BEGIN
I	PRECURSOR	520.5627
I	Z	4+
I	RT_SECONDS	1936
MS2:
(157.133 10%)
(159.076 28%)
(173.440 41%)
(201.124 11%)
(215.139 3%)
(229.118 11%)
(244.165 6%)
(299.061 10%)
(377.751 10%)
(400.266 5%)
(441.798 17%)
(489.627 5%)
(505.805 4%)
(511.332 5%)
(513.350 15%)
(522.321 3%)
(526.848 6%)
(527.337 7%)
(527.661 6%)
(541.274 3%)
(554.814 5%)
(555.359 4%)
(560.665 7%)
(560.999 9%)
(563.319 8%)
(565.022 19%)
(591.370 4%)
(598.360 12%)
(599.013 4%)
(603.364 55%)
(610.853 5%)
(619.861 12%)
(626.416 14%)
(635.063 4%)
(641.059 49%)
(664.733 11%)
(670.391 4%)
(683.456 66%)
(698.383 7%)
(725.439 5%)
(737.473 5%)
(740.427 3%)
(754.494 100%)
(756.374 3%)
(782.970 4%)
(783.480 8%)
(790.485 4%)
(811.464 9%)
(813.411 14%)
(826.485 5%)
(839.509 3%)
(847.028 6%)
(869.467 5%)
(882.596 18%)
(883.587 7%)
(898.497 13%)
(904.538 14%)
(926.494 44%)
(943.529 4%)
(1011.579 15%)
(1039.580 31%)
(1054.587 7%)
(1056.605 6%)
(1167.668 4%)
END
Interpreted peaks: 244.165 -> y2; 400.266 -> y3; 513.350 -> y4; 683.456 -> y6; 754.494 -> y7; 377.751 -> y7²⁺; 882.596 -> y8; 441.798 -> y8²⁺; 526.848 -> y10²⁺; 591.370 -> y11²⁺; 489.627 -> y13³⁺; 790.485 -> y14²⁺; 847.028 -> y15²⁺; 565.022 -> y15³⁺; 904.538 -> y16²⁺; 603.364 -> y16³⁺; 641.059 -> y17³⁺; 664.733 -> y18³⁺; 159.076 -> b2; 898.497 -> b8; 560.665 -> b16³⁺; 737.473 -> y7-NH3; 725.439 -> y13-NH3²⁺; 201.124 -> internal-ID-CO; 229.118 -> internal-ID; 560.999 -> b16³⁺ isotope
Potential peptides:
1) SAIDILREEGIKAGLIRPK (confidence 99%)
Matched intensity: 59%
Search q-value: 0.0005
Precursor neutral mass: 2078.222 Da

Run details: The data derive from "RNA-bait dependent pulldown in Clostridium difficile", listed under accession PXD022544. The sample was sourced from Clostridioides difficile 630. Conditions of this sample: strain: 630; material: cell lysate; extract: RNA-bait pull-down eluate (streptavidin beads). Digestion of the proteins employed trypsin. Recorded with HCD fragmentation (instrument: Orbitrap Fusion).